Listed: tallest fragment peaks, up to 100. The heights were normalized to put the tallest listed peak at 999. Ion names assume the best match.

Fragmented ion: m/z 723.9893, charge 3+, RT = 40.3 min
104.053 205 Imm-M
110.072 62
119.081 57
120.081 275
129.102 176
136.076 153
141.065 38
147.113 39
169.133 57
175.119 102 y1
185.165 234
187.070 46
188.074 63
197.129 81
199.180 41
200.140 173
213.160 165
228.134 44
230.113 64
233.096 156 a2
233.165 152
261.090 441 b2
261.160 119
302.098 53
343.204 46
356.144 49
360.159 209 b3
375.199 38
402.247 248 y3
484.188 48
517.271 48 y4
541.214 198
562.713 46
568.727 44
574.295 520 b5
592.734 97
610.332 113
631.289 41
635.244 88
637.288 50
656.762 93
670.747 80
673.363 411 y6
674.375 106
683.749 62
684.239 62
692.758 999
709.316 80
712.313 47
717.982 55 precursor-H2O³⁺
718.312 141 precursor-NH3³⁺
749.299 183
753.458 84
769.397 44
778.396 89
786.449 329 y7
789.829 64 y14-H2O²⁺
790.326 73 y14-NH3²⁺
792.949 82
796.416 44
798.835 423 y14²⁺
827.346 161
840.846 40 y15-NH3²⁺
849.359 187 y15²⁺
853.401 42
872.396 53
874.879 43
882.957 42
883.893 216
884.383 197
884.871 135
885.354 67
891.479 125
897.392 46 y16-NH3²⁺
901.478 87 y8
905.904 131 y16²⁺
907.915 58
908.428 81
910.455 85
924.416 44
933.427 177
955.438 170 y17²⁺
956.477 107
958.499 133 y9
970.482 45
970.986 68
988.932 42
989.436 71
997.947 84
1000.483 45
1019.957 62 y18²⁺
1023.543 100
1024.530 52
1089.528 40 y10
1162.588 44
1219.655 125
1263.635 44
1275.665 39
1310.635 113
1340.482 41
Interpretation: MEVLTPEENMGDIVGDLNR + a calcium ion in place of two protons (+37.947 Da) (site open)
Probability correct: 90%

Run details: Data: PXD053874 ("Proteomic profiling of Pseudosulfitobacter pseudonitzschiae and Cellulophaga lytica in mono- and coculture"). Species listed for the study: Cellulophaga lytica and Pseudosulfitobacter pseudonitzschiae. The sample: material: cells from agar colonies; medium: RMAR agar (1.2% agar). Cleavage enzyme: trypsin. The instrument was Orbitrap Exploris 480, and the fragmentation method was HCD.